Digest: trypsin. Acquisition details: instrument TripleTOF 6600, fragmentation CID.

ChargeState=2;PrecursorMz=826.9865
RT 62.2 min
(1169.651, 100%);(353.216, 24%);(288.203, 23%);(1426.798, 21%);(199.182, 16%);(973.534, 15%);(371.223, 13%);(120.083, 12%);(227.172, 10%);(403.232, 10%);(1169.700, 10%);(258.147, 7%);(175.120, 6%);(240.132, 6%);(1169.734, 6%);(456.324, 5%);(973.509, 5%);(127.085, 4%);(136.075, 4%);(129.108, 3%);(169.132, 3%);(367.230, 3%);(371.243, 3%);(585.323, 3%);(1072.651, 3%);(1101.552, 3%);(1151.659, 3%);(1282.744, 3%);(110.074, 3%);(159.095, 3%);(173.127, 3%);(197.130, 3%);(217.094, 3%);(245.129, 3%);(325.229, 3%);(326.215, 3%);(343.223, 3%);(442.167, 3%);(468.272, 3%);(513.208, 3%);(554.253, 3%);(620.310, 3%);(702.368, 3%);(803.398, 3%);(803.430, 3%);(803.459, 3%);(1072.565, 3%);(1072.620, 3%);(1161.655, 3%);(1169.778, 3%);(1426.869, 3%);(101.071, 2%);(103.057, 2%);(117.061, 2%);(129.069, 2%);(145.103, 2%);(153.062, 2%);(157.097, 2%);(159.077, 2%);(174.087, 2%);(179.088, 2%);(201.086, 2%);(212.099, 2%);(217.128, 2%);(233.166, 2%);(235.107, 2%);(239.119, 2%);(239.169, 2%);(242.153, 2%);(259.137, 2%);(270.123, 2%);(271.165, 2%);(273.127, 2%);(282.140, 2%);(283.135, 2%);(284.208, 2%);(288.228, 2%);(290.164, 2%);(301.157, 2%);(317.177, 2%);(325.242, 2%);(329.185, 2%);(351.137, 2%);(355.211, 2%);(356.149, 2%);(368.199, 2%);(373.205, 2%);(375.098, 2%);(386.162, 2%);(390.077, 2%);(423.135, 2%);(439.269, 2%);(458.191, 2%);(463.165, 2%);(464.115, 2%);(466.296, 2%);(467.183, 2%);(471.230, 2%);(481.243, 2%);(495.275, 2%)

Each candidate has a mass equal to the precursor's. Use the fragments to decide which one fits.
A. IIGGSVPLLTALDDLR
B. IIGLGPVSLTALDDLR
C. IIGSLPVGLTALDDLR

It is C, IIGSLPVGLTALDDLR. Matching the b and y ions to the spectrum gives 7 for A, 7 for B and 13 for C.

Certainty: confident, 99%
Fragment annotation: 157.097 int(VG) | 175.120 y1 | 197.130 int(PV) | 199.182 a2 | 227.172 b2 | 258.147 int(IGS) | 288.203 y2 | 353.216 b4-H2O | 371.223 b4 | 403.232 y3 | 466.296 b5-H2O | 585.323 y11²⁺ | 702.368 y6 | 803.430 y7 | 973.534 y9 | 1072.620 y10 | 1151.659 y11-H2O | 1169.651 y11 | 1282.744 y12 | 1426.798 y14